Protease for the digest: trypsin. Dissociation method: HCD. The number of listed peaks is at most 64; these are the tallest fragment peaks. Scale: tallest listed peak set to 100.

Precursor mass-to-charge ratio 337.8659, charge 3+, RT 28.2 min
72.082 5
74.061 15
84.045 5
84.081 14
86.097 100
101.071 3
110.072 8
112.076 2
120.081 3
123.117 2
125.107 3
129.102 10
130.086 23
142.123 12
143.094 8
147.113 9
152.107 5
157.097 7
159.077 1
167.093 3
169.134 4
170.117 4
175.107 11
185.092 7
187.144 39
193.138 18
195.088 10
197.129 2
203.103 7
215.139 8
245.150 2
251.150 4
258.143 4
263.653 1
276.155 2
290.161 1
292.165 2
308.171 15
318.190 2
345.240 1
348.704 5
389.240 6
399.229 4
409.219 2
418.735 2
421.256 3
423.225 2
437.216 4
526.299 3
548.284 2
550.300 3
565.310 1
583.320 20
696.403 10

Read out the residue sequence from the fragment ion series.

The precursor sits at m/z 337.8659 with charge 3+, so the neutral mass is 1010.576 Da.

y ladder as read from the C-terminus, with water plus a proton (19.018) as the base:
y1 147.113: +128.095 = K
y2 276.155: +129.042 = E
y3 389.240: +113.085 = L/I
y4 526.299: +137.059 = H
y5 583.320: +57.021 = G
y6 696.403: +113.083 = L/I
Gap between the last y ion and the whole peptide (MH+): 315.18 = residues left unassigned

Reading, N- to C-terminus: [315.18]LGHLEK (unresolved stretches are given as masses). Leu and Ile weigh the same, so both are written L.

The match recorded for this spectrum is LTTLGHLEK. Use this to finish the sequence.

The gap of 315.18 is LTT, calculated 315.179.
Whole peptide: calculated 1010.576 Da, measured 1010.576.

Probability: 99%
Fragment assignments: 86.097 -> immonium L/I, 187.144 -> a(2), 130.086 -> y(1)-NH3, 583.320 -> y(5), 74.061 -> y(1)²⁺, 308.171 -> internal LGH, 84.081 -> immonium K-NH3, 175.107 -> internal TT-CO, 195.088 -> internal GH, 696.403 -> y(6), 129.102 -> y(1)-H2O, 147.113 -> y(1), 215.139 -> b(2), 110.072 -> immonium H, 203.103 -> internal TT, 185.092 -> internal TT-H2O, 389.240 -> y(3), 84.045 -> immonium E-H2O, 348.704 -> y(6)²⁺, 437.216 -> internal GHLE, 251.150 -> internal HL, 258.143 -> y(2)-H2O, 399.229 -> y(7)²⁺, 526.299 -> y(4), 167.093 -> internal GH-CO, 421.256 -> internal LGHL, 276.155 -> y(2), 292.165 -> y(5)²⁺, 197.129 -> b(2)-H2O, 409.219 -> internal TLGH, 263.653 -> y(4)²⁺, 565.310 -> y(5)-H2O